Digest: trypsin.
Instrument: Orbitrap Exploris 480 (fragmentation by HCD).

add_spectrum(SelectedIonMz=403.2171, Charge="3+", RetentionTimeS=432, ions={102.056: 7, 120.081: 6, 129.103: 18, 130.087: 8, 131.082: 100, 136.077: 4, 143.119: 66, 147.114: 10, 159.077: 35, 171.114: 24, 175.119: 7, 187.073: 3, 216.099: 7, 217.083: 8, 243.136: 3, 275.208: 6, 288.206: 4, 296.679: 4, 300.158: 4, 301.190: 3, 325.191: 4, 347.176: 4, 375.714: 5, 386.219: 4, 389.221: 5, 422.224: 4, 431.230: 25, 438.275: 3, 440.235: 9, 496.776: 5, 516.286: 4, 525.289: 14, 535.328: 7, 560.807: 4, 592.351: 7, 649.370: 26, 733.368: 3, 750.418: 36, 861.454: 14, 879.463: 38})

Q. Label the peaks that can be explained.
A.
131.082	a2
143.119	internal GI-CO
879.463	y8
750.418	y7
159.077	b2
649.370	y6
431.230	y8-H2O++
171.114	internal GI
129.103	y1-H2O
525.289	y10++
861.454	y8-H2O
147.114	y1
440.235	y8++
130.087	y1-NH3
216.099	b3
592.351	y5
102.056	Imm-E
535.328	y4
275.208	y2
496.776	y9++
389.221	internal PYK
375.714	y7++
300.158	internal GIE
296.679	y5++
560.807	y11++
136.077	Imm-Y
325.191	y6++
516.286	y10-H2O++
438.275	y3
243.136	internal IE

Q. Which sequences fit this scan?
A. SAGIETGGPYKK
Probability correct: 99%

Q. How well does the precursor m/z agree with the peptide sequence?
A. Taking 403.2154 as the calculated m/z, the error equals +4.1 ppm.